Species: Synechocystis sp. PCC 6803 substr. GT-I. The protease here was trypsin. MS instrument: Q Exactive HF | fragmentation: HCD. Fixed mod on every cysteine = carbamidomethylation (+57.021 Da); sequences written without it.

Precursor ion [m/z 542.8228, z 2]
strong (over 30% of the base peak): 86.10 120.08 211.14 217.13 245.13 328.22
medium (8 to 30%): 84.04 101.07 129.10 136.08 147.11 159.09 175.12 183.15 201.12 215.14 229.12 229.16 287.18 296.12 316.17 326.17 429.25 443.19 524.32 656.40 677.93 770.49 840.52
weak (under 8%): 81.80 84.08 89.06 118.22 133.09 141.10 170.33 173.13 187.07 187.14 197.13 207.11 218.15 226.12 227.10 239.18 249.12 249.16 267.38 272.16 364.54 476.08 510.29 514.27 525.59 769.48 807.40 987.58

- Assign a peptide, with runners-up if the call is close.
  PFALIPVEAK
Match confidence: very high

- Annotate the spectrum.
  84.04 [imm E-H2O] | 84.08 [imm K-NH3] | 86.10 [imm L/I] | 120.08 [imm F] | 129.10 [y1-H2O] | 147.11 [y1] | 183.15 [internal IP-CO] | 197.13 [internal PV] | 201.12 [y2-NH3] | 211.14 [internal IP] | 217.13 [a2] | 218.15 [y2] | 229.12 [internal VE] | 245.13 [b2] | 272.16 [y5 2+] | 316.17 [b3] | 326.17 [internal PVE] | 429.25 [b4] | 524.32 [b5-H2O] | 656.40 [y6] | 769.48 [y7] | 840.52 [y8] | 987.58 [y9]

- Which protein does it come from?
  Sll1949 protein (sll1949, P73819), residues 85 to 94.

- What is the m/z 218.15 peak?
  For m/z 218.15, the assignment is y2: the last 2 residues (AK), charge 1+.